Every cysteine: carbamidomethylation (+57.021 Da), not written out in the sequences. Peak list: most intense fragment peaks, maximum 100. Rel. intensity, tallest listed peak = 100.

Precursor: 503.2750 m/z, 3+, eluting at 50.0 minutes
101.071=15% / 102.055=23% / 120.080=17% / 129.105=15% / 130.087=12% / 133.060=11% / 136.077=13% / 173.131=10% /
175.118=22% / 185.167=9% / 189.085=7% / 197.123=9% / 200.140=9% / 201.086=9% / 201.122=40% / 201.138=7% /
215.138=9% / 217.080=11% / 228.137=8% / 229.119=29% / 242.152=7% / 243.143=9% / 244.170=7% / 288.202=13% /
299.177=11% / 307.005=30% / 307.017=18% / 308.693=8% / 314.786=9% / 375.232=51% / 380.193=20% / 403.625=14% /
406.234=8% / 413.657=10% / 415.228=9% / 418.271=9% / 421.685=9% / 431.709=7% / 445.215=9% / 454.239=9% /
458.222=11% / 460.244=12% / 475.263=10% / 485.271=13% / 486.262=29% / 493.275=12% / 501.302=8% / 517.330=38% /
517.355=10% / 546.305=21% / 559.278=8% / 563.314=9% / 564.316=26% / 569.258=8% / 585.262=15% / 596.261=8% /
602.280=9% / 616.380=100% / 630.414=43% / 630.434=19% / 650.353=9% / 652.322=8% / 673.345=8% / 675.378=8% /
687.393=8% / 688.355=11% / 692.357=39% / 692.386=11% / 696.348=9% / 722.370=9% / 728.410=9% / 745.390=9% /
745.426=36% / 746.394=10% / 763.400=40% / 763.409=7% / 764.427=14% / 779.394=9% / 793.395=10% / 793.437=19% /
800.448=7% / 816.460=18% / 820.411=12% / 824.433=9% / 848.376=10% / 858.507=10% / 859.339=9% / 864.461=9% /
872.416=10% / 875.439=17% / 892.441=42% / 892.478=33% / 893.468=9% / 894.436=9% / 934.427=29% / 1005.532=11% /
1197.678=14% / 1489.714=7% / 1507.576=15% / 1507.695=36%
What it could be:
1. ELHLAQAEIQSLR (99%)
Molecular formula: C65H110N20O21
Calculated mass: 1506.8154 Da
Precursor mass error: -8.1 ppm
Share of listed intensity explained: 35%
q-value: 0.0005
Observed mass: 1506.803 Da
Order not shown by the fragments: E1-H3
Matched peaks: 101.071 immonium Q; 102.055 a1; 175.118 y1; 215.138 a2; 243.143 y4-H2O 2+; 288.202 y2; 308.693 y5 2+; 375.232 y3; 380.193 b3; 458.222 EIQS internal; 475.263 b4-H2O; 486.262 y4-NH3; 493.275 b4; 546.305 b5-H2O; 564.316 b5; 616.380 y5; 692.386 b6; 745.390 b7-H2O; 745.426 y6; 746.394 b7-NH3; 763.409 b7; 816.460 y7; 864.461 a8; 875.439 b8-NH3; 892.441 b8; 1005.532 b9

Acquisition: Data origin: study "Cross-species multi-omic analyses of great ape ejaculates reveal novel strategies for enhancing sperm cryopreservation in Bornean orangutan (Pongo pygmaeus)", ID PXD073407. The study covers Pan troglodytes and Pongo pygmaeus. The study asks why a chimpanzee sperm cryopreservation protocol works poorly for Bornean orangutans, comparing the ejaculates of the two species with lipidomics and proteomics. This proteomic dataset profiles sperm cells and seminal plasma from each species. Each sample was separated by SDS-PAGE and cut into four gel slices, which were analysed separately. Conditions of this sample: material: sperm cells. Enzyme: trypsin. Instrument | Orbitrap Fusion.